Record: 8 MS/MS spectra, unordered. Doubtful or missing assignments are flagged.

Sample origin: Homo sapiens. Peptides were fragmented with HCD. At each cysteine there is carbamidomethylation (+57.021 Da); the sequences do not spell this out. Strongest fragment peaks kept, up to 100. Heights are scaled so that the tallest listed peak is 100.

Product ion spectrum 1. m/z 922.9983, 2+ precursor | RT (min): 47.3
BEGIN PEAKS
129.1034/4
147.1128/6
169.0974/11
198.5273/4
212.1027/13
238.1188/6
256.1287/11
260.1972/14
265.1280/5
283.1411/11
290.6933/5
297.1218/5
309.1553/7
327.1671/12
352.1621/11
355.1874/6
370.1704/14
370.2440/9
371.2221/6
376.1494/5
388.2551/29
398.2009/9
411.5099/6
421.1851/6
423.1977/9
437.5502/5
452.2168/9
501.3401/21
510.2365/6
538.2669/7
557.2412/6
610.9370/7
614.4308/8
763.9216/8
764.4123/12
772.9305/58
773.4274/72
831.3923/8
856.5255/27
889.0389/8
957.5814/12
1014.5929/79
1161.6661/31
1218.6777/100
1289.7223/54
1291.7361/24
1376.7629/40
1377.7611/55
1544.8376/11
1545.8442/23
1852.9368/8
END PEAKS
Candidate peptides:
* VSNPASAGFGTGGQLLQLK (prob. 99%)
Precursor error: +1.5 ppm; Matched intensity: 83%; Cleavages seen: 14 of 18; Source protein: Nucleoporin p58/p45 (NUP58, Q9BVL2); Neutral mass: 1843.982 Da
Fragment annotation:
mz,ion
129.1034,y1-H2O
147.1128,y1
169.0974,b2-H2O
212.1027,int. NP
238.1188,int. PAS-H2O
256.1287,int. PAS
260.1972,y2
283.1411,b3-H2O
327.1671,int. PASA
370.1704,int. SNPA
370.2440,y3-H2O
371.2221,y3-NH3
388.2551,y3
398.2009,b4
452.2168,b5-NH3
501.3401,y4
538.2669,b6-H2O
614.4308,y5
763.9216,y16-H2O++
764.4123,y16-NH3++
772.9305,y16++
773.4274,y16++ 13C
831.3923,b9
856.5255,y8
957.5814,y9
1014.5929,y10
1161.6661,y11
1218.6777,y12
1289.7223,y13
1376.7629,y14
1377.7611,y14 13C
1544.8376,y16

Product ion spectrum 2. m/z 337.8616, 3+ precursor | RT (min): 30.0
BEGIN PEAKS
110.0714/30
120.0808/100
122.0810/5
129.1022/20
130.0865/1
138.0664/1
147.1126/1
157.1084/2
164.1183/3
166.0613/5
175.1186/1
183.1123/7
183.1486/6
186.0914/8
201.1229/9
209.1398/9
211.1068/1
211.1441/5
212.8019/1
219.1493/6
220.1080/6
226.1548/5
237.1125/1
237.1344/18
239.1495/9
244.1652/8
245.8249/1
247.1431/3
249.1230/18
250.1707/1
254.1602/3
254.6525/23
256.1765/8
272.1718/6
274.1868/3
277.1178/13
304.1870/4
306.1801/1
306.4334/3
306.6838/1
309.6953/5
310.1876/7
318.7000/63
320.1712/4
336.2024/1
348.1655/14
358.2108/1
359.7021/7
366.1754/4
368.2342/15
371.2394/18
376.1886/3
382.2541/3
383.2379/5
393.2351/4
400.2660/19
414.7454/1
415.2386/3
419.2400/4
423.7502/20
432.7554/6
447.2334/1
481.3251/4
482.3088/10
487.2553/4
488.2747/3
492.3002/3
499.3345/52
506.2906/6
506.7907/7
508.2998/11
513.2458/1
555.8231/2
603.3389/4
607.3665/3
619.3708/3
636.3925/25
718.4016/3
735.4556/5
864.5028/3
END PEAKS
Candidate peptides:
* FEVHVRPK (prob. 99%)
Precursor error: -3.1 ppm; Matched intensity: 73%; Cleavages seen: 7 of 7; Source protein: Intercellular adhesion molecule 2 (ICAM2, P13598); Neutral mass: 1010.563 Da
Fragment annotation:
mz,ion
110.0714,immonium H
120.0808,immonium F
129.1022,y1-H2O
130.0865,y1-NH3
147.1126,y1
209.1398,int. VH-CO
212.8019,y5+++
226.1548,y2-H2O
237.1344,int. VH
244.1652,y2
245.8249,y6+++
249.1230,a2
250.1707,y4++
254.1602,int. RP
256.1765,int. VR
277.1178,b2
310.1876,y5-NH3++
318.7000,y5++
336.2024,int. VHV
348.1655,int. EVH-H2O
366.1754,int. EVH
368.2342,y6++
376.1886,b3
382.2541,y3-H2O
383.2379,y3-NH3
393.2351,int. HVR
400.2660,y3
423.7502,y7-H2O++
432.7554,y7++
481.3251,y4-H2O
482.3088,y4-NH3
492.3002,int. VHVR
499.3345,y4
506.2906,prec++
506.7907,prec++ 13C
513.2458,b4
619.3708,y5-NH3
636.3925,y5
735.4556,y6
864.5028,y7

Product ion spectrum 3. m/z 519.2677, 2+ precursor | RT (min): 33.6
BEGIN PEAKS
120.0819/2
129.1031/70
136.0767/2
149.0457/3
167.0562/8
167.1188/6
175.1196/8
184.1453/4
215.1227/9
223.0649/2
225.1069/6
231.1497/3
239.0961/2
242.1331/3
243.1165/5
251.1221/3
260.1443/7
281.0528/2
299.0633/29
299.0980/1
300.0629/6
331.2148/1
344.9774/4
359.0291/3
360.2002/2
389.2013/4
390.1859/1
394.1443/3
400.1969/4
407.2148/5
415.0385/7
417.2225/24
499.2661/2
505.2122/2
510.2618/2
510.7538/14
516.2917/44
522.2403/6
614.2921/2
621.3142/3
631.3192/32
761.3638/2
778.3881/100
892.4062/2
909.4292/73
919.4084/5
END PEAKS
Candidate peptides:
* KMFDVGGQR (prob. 99%)
Precursor error: +8.1 ppm; Matched intensity: 67%; Cleavages seen: 7 of 8; Neutral mass: 1036.521 Da
Fragment annotation:
mz,ion
120.0819,immonium F
175.1196,y1
242.1331,b2-H2O
243.1165,b2-NH3
260.1443,b2
360.2002,y3
389.2013,b3-H2O
390.1859,b3-NH3
394.1443,int. MFD
400.1969,y4-NH3
407.2148,b3
417.2225,y4
499.2661,y5-NH3
505.2122,b4-NH3
510.2618,prec-H2O++
510.7538,prec-NH3++
516.2917,y5
522.2403,b4
614.2921,y6-NH3
621.3142,b5
631.3192,y6
761.3638,y7-NH3
778.3881,y7
892.4062,y8-NH3
909.4292,y8

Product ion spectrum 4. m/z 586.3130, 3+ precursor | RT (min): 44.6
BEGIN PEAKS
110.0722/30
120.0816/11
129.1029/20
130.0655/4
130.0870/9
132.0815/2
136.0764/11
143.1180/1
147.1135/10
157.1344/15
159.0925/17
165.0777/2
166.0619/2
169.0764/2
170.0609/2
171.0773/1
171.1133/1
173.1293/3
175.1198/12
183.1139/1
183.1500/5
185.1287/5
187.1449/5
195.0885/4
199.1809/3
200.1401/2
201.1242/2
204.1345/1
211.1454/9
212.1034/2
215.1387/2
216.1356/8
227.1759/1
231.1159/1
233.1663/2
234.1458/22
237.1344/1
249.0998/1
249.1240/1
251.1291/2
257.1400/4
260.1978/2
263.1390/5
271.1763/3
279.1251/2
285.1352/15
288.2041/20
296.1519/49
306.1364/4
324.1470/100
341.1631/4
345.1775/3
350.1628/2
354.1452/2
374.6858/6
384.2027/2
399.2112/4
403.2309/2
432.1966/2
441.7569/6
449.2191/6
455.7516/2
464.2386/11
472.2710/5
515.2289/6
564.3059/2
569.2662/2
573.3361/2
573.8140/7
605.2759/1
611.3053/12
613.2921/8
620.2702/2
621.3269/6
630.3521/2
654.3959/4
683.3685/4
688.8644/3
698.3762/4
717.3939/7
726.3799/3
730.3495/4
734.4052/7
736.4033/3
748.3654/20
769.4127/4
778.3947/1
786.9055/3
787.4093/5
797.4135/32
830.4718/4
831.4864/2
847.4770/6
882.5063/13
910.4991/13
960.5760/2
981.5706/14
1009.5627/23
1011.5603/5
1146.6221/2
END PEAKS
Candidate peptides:
* AIMRPNNLVHFTESK (prob. 99%)
Precursor error: +4.6 ppm; Matched intensity: 45%; Cleavages seen: 10 of 14; Source protein: E3 ubiquitin-protein ligase UBR4 (UBR4, Q5T4S7); Neutral mass: 1755.917 Da
Fragment annotation:
mz,ion
110.0722,immonium H
120.0816,immonium F
129.1029,y1-H2O
130.0870,y1-NH3
147.1135,y1
157.1344,a2
185.1287,b2
216.1356,y2-H2O
234.1458,y2
345.1775,y3-H2O
374.6858,y6++
384.2027,int. VHF
399.2112,b7++
455.7516,b8++
464.2386,y4
472.2710,b4
515.2289,int. HFTE
573.8140,b10++
611.3053,y5
683.3685,b6
688.8644,b12-H2O++
730.3495,y6-H2O
748.3654,y6
769.4127,a7
778.3947,y13-NH3++
786.9055,y13++
787.4093,y13++ 13C
797.4135,b7
882.5063,a8
910.4991,b8
981.5706,a9
1009.5627,b9
1146.6221,b10

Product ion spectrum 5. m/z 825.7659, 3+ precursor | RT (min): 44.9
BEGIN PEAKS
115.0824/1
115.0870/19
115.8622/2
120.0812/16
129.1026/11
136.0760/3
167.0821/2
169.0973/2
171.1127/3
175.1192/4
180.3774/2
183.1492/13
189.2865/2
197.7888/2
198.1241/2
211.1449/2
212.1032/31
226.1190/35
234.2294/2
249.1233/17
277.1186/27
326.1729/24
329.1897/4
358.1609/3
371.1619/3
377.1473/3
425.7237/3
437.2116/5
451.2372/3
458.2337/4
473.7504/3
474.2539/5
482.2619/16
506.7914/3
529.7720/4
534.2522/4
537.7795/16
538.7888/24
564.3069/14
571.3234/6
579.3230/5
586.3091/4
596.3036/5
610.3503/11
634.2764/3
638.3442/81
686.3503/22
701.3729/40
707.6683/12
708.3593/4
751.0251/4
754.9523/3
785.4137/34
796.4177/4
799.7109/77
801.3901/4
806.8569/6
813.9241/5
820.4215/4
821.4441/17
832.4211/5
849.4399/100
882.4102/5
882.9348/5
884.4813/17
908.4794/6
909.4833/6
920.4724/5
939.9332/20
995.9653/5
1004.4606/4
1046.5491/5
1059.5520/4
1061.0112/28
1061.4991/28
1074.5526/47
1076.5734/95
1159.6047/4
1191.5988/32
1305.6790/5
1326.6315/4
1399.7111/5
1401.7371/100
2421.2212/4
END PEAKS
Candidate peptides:
* RPMGPVPNPQPIDPASLEEFKR (prob. 99%)
Precursor error: +0.7 ppm; Matched intensity: 65%; Cleavages seen: 11 of 21; Source protein: Plasmalemma vesicle-associated protein (PLVAP, Q9BX97); Neutral mass: 2474.276 Da
Fragment annotation:
mz,ion
120.0812,immonium F
169.0973,int. PA
175.1192,y1
183.1492,int. PI-CO
198.1241,int. PQ-CO
211.1449,int. PI
212.1032,int. PN
226.1190,int. PQ
249.1233,int. EF-CO
277.1186,int. EF
326.1729,int. PID
437.2116,int. PNPQ
473.7504,b9++
534.2522,int. EEFK
537.7795,b10++
538.7888,y9++
579.3230,y4
586.3091,b11++
596.3036,y10++
610.3503,a6
638.3442,b6
701.3729,y12++
813.9241,y14++
821.4441,y6
832.4211,b8-NH3
849.4399,b8
908.4794,y7
909.4833,y7 13C
1046.5491,a10
1059.5520,y9-NH3
1074.5526,b10
1076.5734,y9
1191.5988,y10
1399.7111,b13
1401.7371,y12

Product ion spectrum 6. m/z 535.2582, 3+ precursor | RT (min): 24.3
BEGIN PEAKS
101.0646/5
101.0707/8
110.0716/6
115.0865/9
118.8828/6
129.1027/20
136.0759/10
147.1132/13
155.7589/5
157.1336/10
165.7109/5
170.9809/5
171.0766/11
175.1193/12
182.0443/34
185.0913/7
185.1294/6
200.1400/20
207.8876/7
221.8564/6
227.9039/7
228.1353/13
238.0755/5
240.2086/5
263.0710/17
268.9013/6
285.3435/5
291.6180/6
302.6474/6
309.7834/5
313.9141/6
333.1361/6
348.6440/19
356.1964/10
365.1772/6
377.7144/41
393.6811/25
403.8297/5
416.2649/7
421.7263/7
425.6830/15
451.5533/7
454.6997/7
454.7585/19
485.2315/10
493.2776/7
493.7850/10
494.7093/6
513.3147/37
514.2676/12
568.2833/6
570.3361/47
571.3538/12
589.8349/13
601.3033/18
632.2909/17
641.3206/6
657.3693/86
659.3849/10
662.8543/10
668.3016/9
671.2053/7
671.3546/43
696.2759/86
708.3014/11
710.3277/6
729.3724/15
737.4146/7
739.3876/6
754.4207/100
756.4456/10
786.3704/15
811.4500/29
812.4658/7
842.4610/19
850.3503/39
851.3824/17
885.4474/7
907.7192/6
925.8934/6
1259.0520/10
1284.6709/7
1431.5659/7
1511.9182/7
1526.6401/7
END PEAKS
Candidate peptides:
* DM(ox)YRNPGPSGPQLR (prob. 99%)
Precursor error: -2.8 ppm; Matched intensity: 51%; Cleavages seen: 10 of 13; Source protein: Syntaxin-12 (STX12, Q86Y82); Neutral mass: 1602.753 Da
Fragment annotation:
mz,ion
101.0707,immonium Q
136.0759,immonium Y
175.1193,y1
185.0913,int. PS
263.0710,b2
291.6180,b4++
348.6440,b5++
377.7144,y7++
416.2649,y3
425.6830,b7++
454.7585,y9++
513.3147,y4
570.3361,y5
657.3693,y6
662.8543,y12-NH3++
671.3546,y12++
696.2759,b5
754.4207,y7
811.4500,y8
850.3503,b7

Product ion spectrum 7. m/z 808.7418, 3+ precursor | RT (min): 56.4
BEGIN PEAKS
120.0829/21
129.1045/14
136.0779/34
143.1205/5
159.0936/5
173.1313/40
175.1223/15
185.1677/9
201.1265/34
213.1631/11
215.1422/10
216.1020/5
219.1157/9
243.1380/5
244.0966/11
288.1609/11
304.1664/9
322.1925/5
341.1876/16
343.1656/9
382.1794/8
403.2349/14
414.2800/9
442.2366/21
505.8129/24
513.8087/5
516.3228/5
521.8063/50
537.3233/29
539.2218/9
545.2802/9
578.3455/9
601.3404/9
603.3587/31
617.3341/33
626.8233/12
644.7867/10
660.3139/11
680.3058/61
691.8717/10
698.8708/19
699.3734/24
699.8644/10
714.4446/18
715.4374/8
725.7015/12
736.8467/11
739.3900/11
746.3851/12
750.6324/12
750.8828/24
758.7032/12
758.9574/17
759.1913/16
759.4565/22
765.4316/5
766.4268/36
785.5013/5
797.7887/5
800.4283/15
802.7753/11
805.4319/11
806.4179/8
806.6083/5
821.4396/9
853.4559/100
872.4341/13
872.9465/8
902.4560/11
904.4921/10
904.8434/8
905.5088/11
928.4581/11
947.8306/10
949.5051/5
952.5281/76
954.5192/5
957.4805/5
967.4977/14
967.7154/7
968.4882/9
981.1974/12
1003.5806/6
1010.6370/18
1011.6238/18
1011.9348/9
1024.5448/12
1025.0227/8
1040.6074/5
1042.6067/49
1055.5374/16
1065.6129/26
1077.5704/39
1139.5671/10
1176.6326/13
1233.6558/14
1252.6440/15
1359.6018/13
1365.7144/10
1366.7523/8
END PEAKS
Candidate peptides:
* TVSAWDADAQKNALVSYSLVER with an M+1 precursor (prob. 45%)
* TVSAWDADAQKN(deam)ALVSYSLVER (prob. 30%)
* TVSAWDADAQ(deam)KNALVSYSLVER (prob. 15%)
Source protein: Protocadherin alpha-12 (PCDHA12, Q9UN75); Neutral mass: 2423.204 Da (M+1 peak)
Fragment annotation for the first candidate:
mz,ion
136.0779,immonium Y
159.0936,immonium W
173.1313,a2
175.1223,y1
201.1265,b2
288.1609,b3
304.1664,y2
341.1876,b4-H2O
403.2349,y3
516.3228,y4
545.2802,b5
603.3587,y5
617.3341,y11-NH3++
660.3139,b6
766.4268,y6
853.4559,y7
902.4560,b17-NH3++
952.5281,y8
1065.6129,y9
1233.6558,y11-NH3

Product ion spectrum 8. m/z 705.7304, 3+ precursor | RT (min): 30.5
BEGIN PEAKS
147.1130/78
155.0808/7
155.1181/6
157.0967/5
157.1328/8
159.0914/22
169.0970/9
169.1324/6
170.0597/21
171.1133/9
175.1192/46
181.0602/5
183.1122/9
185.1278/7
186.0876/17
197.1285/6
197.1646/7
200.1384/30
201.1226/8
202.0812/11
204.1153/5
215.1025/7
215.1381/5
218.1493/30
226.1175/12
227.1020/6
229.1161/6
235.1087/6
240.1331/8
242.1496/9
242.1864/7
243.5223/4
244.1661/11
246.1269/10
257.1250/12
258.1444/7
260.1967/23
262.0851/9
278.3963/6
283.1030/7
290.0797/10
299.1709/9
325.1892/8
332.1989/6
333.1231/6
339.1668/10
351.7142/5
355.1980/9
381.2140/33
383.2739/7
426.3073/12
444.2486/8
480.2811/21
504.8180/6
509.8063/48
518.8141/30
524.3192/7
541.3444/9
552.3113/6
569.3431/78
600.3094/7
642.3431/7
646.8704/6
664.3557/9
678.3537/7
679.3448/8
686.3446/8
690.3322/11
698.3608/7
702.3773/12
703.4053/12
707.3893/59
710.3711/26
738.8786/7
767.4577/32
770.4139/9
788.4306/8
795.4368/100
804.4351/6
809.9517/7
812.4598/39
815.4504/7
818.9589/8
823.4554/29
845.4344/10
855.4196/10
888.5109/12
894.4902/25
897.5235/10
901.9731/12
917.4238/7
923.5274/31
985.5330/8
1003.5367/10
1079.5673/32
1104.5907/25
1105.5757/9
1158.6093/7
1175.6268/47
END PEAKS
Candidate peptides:
* ILRGEPEKLGQALTEVYAK (prob. 99%)
Precursor error: -2.0 ppm; Matched intensity: 54%; Cleavages seen: 12 of 18; Source protein: Vigilin (HDLBP, Q00341); Neutral mass: 2114.169 Da
Fragment annotation:
mz,ion
147.1130,y1
157.1328,int. AL-CO
171.1133,int. LG
185.1278,int. AL
186.0876,int. GQ
197.1285,int. LT-H2O
200.1384,y2-H2O
201.1226,y2-NH3
215.1381,int. LT
218.1493,y2
227.1020,int. EP
229.1161,int. EV
235.1087,int. YA
240.1331,int. EK-H2O
242.1864,int. KL
257.1250,int. GQA
258.1444,int. EK
299.1709,int. LGQ
325.1892,b6-NH3++
355.1980,int. PEK
381.2140,y3
383.2739,b3
480.2811,y4
509.8063,b9-H2O++
518.8141,b9++
541.3444,a5
552.3113,b5-NH3
569.3431,b5
646.8704,b12++
703.4053,b13++
710.3711,y6
795.4368,b7
809.9517,b15-NH3++
823.4554,y7
894.4902,y8
923.5274,b8
1079.5673,y10
1175.6268,y11-NH3